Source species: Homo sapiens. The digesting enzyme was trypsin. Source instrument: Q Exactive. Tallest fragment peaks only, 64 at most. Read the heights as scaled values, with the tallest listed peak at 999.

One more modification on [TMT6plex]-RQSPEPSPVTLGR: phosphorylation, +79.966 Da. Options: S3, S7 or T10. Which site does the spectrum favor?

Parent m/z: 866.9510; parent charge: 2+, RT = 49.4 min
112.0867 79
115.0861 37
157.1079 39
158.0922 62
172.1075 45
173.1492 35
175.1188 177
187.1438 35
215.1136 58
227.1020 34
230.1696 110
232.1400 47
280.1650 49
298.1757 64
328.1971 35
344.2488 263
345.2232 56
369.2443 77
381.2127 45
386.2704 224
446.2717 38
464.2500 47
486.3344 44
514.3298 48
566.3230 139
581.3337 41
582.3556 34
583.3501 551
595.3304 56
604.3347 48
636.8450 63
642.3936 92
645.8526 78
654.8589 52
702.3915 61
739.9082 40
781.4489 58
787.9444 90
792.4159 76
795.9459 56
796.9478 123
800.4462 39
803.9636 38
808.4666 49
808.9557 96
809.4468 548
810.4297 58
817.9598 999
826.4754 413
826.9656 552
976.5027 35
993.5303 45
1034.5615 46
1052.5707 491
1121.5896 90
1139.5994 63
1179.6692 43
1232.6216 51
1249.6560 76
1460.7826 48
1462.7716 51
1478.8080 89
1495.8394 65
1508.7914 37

S3 fits y8+ at 826.4754 and y10+ at 1052.5707; the alternative, S7, fails to. Take y6+ at 642.3936, y8+ at 826.4754 and y10+ at 1052.5707: this evidence fits S3 and not T10. The modified residue is S3: [TMT6plex]-RQS[Phospho]PEPSPVTLGR.

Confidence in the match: 0.99
Fragment ions:
112.0867,imm(R-NH3)
157.1079,y1-H2O+
158.0922,y1-NH3+
175.1188,y1+
215.1136,y2-NH3+
227.1020,internal PE
230.1696,intact tag
232.1400,y2+
280.1650,internal PVT-H2O
298.1757,internal PVT
328.1971,y3-NH3+
345.2232,y3+
381.2127,internal PSPV
386.2704,b1+
446.2717,y4+
486.3344,a2+
514.3298,b2+
583.3501,b3-H3PO4+
595.3304,b9-H3PO4++
642.3936,y6+
645.8526,b10-H3PO4++
702.3915,b11-H3PO4++
808.4666,y8-H2O+
809.4468,b5-H3PO4+
817.9598,prec-H3PO4++
826.4754,y8+
993.5303,b7-H3PO4+
1034.5615,y10-H2O+
1052.5707,y10+
1121.5896,y11-H3PO4+
1249.6560,y12-H3PO4+